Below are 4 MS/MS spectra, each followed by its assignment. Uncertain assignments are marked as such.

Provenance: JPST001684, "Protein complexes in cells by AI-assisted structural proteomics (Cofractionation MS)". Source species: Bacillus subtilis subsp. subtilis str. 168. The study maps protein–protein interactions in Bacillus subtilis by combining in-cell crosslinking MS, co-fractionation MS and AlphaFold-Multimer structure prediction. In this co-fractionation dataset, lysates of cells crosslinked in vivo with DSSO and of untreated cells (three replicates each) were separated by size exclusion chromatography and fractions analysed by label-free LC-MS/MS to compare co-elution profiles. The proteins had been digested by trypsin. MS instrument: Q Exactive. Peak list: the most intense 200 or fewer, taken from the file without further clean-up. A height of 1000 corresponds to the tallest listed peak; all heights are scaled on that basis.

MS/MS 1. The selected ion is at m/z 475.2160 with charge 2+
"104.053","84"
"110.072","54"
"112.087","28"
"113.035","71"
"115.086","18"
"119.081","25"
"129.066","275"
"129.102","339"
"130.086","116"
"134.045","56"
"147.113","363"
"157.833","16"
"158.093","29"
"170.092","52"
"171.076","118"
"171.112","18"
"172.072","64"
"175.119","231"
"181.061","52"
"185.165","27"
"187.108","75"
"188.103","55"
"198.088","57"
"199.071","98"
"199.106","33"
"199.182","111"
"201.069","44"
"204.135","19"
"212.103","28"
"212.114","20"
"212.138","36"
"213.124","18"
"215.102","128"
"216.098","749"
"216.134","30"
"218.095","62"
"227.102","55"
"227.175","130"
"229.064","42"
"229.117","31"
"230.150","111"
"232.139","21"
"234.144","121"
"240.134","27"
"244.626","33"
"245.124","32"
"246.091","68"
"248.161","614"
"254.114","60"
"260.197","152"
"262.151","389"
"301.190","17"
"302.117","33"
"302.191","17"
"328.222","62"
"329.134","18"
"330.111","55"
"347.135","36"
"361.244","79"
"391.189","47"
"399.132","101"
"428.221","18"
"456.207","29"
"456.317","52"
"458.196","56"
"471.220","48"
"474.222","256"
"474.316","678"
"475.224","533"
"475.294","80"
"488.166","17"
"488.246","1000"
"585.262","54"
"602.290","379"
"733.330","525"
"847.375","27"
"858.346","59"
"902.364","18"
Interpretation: TNMNPESR via the M+1 peak, very high
Matched intensity: 43%
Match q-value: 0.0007
Protein's organism: Bacillus subtilis
Observed mass: 948.417 Da (M+1 peak)
Annotated peaks: y4 (488.246), b2 (216.098), y6 (733.330), y2 (262.151), y5 (602.290), y1 (175.119), b2-17 (199.071), immonium M (104.053), int. NM (246.091), int. NM-28 (218.095), b2-18 (198.088), b3-17 (330.111), int. PE (227.102), a2 (188.103), y5-17 (585.262), y4-17 (471.220), y3 (391.189), b3 (347.135), y4^2 (244.626), int. PE-28 (199.106), y2-17 (245.124), y1-17 (158.093), immonium R-17 (112.087), int. NP (212.103), y7 (847.375)

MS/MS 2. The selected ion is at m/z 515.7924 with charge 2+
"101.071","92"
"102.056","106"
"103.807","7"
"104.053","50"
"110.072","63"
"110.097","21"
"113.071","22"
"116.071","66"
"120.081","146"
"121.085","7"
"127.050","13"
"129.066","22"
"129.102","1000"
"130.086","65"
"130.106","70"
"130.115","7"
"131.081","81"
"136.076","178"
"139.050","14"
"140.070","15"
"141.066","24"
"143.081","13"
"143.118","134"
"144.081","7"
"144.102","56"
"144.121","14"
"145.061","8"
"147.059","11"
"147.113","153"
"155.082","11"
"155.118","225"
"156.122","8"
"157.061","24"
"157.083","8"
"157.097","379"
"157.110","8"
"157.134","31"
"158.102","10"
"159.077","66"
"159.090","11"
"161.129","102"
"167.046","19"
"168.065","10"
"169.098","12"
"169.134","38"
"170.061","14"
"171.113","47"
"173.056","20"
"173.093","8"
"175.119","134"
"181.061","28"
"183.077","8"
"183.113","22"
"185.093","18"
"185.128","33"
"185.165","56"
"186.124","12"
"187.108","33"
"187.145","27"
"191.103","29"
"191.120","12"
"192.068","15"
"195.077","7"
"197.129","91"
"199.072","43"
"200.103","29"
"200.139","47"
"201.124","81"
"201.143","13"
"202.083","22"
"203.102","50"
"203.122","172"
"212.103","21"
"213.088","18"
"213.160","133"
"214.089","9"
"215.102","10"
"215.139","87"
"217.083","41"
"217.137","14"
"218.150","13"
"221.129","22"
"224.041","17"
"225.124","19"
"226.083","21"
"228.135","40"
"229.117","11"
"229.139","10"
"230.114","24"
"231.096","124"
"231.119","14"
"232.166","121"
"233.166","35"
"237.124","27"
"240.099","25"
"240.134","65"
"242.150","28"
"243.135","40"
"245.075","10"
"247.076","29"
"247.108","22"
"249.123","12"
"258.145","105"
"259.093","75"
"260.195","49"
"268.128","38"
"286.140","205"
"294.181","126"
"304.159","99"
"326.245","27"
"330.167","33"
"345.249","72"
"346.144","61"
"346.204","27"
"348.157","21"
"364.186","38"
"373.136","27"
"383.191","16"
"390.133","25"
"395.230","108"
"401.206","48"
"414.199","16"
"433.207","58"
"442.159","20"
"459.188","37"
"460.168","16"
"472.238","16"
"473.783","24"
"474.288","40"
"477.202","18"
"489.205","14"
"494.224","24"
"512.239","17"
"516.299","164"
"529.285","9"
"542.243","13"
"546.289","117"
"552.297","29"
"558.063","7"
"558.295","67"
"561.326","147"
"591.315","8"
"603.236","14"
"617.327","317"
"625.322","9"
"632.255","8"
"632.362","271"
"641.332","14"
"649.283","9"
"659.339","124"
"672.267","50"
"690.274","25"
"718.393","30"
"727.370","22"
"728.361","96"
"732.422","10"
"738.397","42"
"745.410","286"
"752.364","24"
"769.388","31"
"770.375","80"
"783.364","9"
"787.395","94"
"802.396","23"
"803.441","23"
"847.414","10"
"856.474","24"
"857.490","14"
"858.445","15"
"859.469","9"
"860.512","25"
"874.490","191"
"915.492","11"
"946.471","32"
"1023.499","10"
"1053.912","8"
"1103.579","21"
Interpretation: none found
Observed mass: 1029.570 Da

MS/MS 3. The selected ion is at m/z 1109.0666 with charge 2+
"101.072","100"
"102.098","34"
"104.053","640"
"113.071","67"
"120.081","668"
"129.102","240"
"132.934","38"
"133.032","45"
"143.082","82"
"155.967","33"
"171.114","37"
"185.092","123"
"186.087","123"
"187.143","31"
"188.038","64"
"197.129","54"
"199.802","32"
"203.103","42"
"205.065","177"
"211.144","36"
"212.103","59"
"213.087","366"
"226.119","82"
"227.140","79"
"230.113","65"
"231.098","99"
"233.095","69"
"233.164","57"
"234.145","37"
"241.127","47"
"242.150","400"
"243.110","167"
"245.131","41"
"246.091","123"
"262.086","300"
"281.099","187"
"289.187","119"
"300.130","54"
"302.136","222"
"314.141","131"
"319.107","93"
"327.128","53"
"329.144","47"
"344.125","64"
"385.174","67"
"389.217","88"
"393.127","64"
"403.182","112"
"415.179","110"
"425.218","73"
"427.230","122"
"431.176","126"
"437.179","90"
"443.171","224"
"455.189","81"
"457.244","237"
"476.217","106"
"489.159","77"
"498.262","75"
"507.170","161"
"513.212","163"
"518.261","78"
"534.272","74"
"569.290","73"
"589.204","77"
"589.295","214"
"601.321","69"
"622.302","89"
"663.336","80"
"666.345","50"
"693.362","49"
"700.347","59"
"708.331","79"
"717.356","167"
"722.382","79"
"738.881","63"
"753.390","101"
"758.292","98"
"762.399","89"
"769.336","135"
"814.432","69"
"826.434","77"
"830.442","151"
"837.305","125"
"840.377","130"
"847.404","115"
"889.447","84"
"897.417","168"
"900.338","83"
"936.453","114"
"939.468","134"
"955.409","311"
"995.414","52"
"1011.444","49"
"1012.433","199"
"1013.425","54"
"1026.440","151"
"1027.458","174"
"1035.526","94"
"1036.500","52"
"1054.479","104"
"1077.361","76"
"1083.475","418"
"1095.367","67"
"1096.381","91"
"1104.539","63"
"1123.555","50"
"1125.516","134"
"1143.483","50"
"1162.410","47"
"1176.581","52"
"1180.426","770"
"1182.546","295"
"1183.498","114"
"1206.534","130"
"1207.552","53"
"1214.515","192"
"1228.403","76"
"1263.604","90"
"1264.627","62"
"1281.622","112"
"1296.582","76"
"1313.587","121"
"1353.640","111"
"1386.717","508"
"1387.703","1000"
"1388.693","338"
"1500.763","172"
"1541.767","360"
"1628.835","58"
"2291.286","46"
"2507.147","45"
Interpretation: none found
Observed mass: 2216.119 Da

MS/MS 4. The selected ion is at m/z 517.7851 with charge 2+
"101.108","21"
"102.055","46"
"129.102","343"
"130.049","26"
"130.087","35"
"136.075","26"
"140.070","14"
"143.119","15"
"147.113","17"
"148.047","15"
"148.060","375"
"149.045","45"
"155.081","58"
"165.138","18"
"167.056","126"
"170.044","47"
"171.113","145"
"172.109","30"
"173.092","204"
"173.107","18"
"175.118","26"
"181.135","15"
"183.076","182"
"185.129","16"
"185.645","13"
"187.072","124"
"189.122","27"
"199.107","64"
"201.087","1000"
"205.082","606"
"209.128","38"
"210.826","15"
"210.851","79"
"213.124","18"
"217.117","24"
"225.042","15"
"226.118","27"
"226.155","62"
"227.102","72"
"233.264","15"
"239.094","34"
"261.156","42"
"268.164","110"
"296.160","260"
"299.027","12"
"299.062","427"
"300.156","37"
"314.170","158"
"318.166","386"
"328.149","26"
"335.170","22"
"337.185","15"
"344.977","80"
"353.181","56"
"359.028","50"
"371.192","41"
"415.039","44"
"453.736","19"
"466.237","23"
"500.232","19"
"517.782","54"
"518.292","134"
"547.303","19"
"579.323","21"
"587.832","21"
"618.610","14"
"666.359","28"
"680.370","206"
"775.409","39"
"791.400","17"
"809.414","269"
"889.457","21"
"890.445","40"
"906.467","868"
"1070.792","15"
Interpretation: KPETINYR[Methyl], high
Matched intensity: 23%
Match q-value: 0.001
Protein's organism: Bacillus subtilis
Observed mass: 1033.556 Da
Annotated peaks: y7 (906.467), y6 (809.414), y5 (680.370), b2 (226.155), parent^2 (517.782), immonium E (102.055), b2-17 (209.128), y1-17 (172.109), immonium Y (136.075), int. PET (328.149), y3 (466.237), y2-17 (335.170), y4 (579.323), a1 (101.108), y7^2 (453.736), y6-18 (791.400), b3-18 (337.185)